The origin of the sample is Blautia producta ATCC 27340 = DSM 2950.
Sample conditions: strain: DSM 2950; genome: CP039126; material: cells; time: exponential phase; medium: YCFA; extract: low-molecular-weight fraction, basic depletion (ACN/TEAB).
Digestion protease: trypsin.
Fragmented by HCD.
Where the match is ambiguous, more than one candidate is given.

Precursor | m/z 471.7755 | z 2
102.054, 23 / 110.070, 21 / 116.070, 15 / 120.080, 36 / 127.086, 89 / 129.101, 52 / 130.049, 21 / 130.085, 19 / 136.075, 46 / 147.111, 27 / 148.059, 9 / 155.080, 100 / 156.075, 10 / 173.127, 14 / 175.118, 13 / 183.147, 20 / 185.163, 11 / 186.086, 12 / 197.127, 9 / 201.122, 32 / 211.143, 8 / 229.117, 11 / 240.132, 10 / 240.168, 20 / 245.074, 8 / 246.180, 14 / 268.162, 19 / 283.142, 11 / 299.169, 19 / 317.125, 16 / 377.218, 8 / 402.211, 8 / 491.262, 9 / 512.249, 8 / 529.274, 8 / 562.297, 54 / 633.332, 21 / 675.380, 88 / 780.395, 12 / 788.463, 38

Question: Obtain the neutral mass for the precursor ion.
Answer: Mass (neutral) 941.536 Da, computed as (m/z − 1.00728) × 2.

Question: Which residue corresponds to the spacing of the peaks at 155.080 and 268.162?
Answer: Gap 113.082: leucine or isoleucine (L/I), residue mass 113.084.

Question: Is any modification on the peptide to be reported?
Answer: None to report.

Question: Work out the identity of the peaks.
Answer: 127.09 [a2], 129.10 [y1-H2O], 130.09 [y1-NH3], 147.11 [y1], 155.08 [b2], 183.15 [internal PI-CO], 186.09 [internal AN], 211.14 [internal PI], 240.17 [a3], 246.18 [y2], 268.16 [b3], 299.17 [internal LAN], 317.13 [internal ANM], 377.22 [y3], 491.26 [y4], 562.30 [y5], 675.38 [y6], 788.46 [y7]

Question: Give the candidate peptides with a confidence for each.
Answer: GPILANMVK
Certainty: confident, 99%

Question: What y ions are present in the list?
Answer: y1, y2, y3, y4, y5, y6 and y7.